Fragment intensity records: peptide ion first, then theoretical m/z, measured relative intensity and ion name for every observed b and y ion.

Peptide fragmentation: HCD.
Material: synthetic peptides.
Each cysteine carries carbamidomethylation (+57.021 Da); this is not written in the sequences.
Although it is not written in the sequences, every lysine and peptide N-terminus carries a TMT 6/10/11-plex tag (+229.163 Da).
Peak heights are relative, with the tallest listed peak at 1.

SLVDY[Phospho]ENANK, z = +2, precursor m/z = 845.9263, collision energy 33
• 644.382 — 1.00 b4
• 430.286 — 0.71 b2
• 376.276 — 0.64 y1
• 317.202 — 0.56 b1
• 529.355 — 0.54 b3
• 1047.471 — 0.38 y6
• 490.319 — 0.32 y2
• 1162.498 — 0.29 y7
• 561.356 — 0.26 y3
• 675.399 — 0.22 y4
• 1261.566 — 0.19 y8
• 804.441 — 0.18 y5
• 1016.454 — 0.16 b6
• 887.411 — 0.15 b5
• 1130.497 — 0.11 b7
• 1201.534 — 0.09 b8
• 1315.577 — 0.08 b9
• 1374.650 — 0.08 y9

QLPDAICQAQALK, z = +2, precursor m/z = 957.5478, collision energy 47
• 358.229 — 1.00 b1
• 471.313 — 0.23 b2
• 376.276 — 0.22 y1
• 683.393 — 0.19 b4
• 489.360 — 0.08 y2
• 754.430 — 0.08 b5
• 560.397 — 0.06 y3
• 867.514 — 0.03 b6
• 688.456 — 0.02 y4
• 759.493 — 0.02 y5
• 1027.544 — 0.01 b7

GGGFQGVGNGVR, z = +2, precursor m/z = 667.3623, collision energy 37
• 175.119 — 1.00 y1
• 733.383 — 0.65 b6
• 548.303 — 0.33 b4
• 676.362 — 0.31 b5
• 832.451 — 0.28 b7
• 287.192 — 0.17 b1
• 1060.537 — 0.16 b10
• 331.209 — 0.14 y3
• 401.235 — 0.14 b3
• 786.422 — 0.14 y8
• 889.473 — 0.14 b8
• 502.273 — 0.13 y5
• 1003.516 — 0.12 b9
• 344.213 — 0.09 b2
• 1047.533 — 0.08 y11
• 445.252 — 0.06 y4
• 274.187 — 0.05 y2

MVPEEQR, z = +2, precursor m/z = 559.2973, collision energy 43
• 303.178 — 1.00 y2
• 175.119 — 0.85 y1
• 361.211 — 0.79 b1
• 460.279 — 0.67 b2
• 658.315 — 0.25 y5
• 432.220 — 0.19 y3
• 686.374 — 0.10 b4
• 757.384 — 0.09 y6
• 815.417 — 0.04 b5

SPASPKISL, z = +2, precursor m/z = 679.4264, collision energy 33
• 317.202 — 1.00 b1
• 570.363 — 0.47 b7 2+
• 1041.651 — 0.44 y8
• 613.879 — 0.29 b8 2+
• 513.821 — 0.28 b6 2+
• 786.529 — 0.21 y5
• 572.324 — 0.17 b4
• 521.329 — 0.14 y8 2+
• 485.292 — 0.09 b3
• 873.561 — 0.08 y6
• 944.598 — 0.03 y7
• 689.476 — 0.02 y4

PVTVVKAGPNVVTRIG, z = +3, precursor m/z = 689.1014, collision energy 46
• 527.339 — 1.00 b3
• 711.448 — 0.89 b10 2+
• 426.291 — 0.72 b2
• 626.407 — 0.60 b4
• 983.563 — 0.54 y10
• 605.900 — 0.51 b8 2+
• 541.871 — 0.45 b6 2+
• 912.526 — 0.44 y9
• 725.476 — 0.40 b5
• 577.389 — 0.35 b7 2+
• 855.505 — 0.29 y8
• 545.341 — 0.19 y5
• 670.914 — 0.18 y11 2+
• 644.409 — 0.17 y6
• 760.982 — 0.17 b11 2+
• 446.272 — 0.16 y4
• 345.224 — 0.15 y3
• 1439.890 — 0.15 y12
• 327.223 — 0.13 b1

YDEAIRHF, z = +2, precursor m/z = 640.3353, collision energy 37
• 489.266 — 1.00 b6 2+
• 708.340 — 0.76 b4
• 508.260 — 0.53 b2
• 772.410 — 0.51 y6
• 303.145 — 0.49 y2
• 637.303 — 0.41 b3
• 821.424 — 0.39 b5
• 557.796 — 0.36 b7 2+
• 977.525 — 0.25 b6
• 643.367 — 0.24 y5
• 887.437 — 0.22 y7
• 393.234 — 0.16 b1
• 166.086 — 0.10 y1
• 459.246 — 0.04 y3

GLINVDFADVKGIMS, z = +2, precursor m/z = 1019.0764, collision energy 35
• 400.276 — 1.00 b2
• 841.498 — 0.90 b6
• 627.403 — 0.80 b4
• 844.493 — 0.77 b12 2+
• 513.360 — 0.66 b3
• 863.522 — 0.65 y6
• 1174.631 — 0.63 b9
• 815.982 — 0.61 b11 2+
• 901.035 — 0.57 b13 2+
• 287.192 — 0.44 b1
• 764.454 — 0.44 y5
• 726.471 — 0.35 b5
• 966.555 — 0.31 b14 2+
• 1196.655 — 0.28 y9
• 978.549 — 0.21 y7
• 988.567 — 0.20 b7
• 1311.682 — 0.17 y10
• 1059.604 — 0.13 b8
• 1049.586 — 0.12 y8
• 1273.699 — 0.09 b10
• 1410.750 — 0.06 y11
• 1524.793 — 0.06 y12

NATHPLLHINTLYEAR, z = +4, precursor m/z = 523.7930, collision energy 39
• 516.298 — 1.00 b3
• 538.262 — 0.98 y4
• 432.250 — 0.89 b6 2+
• 488.793 — 0.79 b7 2+
• 246.156 — 0.76 y2
• 557.322 — 0.61 b8 2+
• 653.357 — 0.53 b4
• 866.437 — 0.53 y7
• 327.182 — 0.45 b4 2+
• 175.119 — 0.43 y1
• 415.250 — 0.37 b2
• 651.346 — 0.37 y5
• 752.394 — 0.34 y6
• 375.199 — 0.26 y3
• 447.593 — 0.20 b10 3+
• 979.521 — 0.20 y8
• 344.213 — 0.19 b1
• 375.708 — 0.16 b5 2+
• 976.578 — 0.16 b7
• 720.404 — 0.15 y12 2+
• 371.884 — 0.13 b8 3+
• 558.793 — 0.13 y9 2+
• 670.885 — 0.11 b10 2+
• 863.494 — 0.11 b6
• 613.864 — 0.10 b9 2+
• 721.409 — 0.08 b11 2+
• 481.275 — 0.07 b11 3+
• 1229.664 — 0.04 y10

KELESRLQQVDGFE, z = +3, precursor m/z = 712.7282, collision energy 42
• 148.060 — 1.00 y1
• 893.017 — 0.87 b11 2+
• 358.739 — 0.72 b2 2+
• 479.802 — 0.54 b4 2+
• 295.129 — 0.50 y2
• 785.969 — 0.46 b9 2+
• 721.940 — 0.40 b8 2+
• 657.911 — 0.35 b7 2+
• 921.528 — 0.29 b12 2+
• 523.318 — 0.28 b5 2+
• 601.369 — 0.28 b6 2+
• 294.218 — 0.25 b1 2+
• 587.428 — 0.25 b1
• 415.281 — 0.24 b3 2+
• 716.471 — 0.19 b2
• 958.597 — 0.15 b4
• 1178.580 — 0.10 y10
• 835.504 — 0.09 b10 2+